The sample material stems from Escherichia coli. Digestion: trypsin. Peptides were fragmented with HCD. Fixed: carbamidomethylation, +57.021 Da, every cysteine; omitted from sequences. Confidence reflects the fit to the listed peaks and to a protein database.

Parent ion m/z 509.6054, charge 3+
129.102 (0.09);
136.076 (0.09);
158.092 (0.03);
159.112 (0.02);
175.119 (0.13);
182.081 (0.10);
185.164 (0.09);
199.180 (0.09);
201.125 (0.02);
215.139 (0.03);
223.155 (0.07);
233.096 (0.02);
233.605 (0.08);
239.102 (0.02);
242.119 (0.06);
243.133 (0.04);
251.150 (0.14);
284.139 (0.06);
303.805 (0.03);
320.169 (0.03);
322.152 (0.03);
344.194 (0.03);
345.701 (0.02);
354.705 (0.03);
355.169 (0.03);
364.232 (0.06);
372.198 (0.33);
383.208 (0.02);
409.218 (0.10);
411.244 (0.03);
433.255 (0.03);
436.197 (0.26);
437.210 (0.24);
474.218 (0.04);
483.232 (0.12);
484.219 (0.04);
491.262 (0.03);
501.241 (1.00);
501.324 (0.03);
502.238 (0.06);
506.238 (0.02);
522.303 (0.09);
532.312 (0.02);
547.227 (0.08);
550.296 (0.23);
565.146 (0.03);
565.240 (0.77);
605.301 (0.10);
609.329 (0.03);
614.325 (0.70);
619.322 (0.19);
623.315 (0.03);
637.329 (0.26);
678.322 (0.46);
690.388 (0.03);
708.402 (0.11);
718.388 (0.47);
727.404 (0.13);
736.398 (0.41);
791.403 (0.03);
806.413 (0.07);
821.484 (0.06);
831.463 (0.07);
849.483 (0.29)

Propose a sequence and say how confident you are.
GELHLSVLIENM(ox)R, probability 0.99

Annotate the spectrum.
m/z 175.119: y1
m/z 322.152: y2
m/z 436.197: y3
m/z 565.240: y4
m/z 678.322: y5
m/z 791.403: y6
m/z 614.325: y10++
m/z 437.210: b4
m/z 550.296: b5
m/z 637.329: b6
m/z 736.398: b7
m/z 849.483: b8
m/z 158.092: y1-NH3
m/z 372.198: y3-CH4SO
m/z 501.241: y4-CH4SO
m/z 547.227: y4-H2O
m/z 727.404: y6-CH4SO
m/z 619.322: b6-H2O
m/z 718.388: b7-H2O
m/z 831.463: b8-H2O
m/z 409.218: a4
m/z 522.303: a5
m/z 708.402: a7
m/z 821.484: a8
m/z 201.125: LS internal
m/z 215.139: EL-CO internal
m/z 223.155: LH-CO internal
m/z 243.133: EL internal
m/z 251.150: LH internal
m/z 364.232: LHL internal

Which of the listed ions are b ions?
b4, b5, b6, b7 and b8.

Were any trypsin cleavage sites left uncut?
No, none.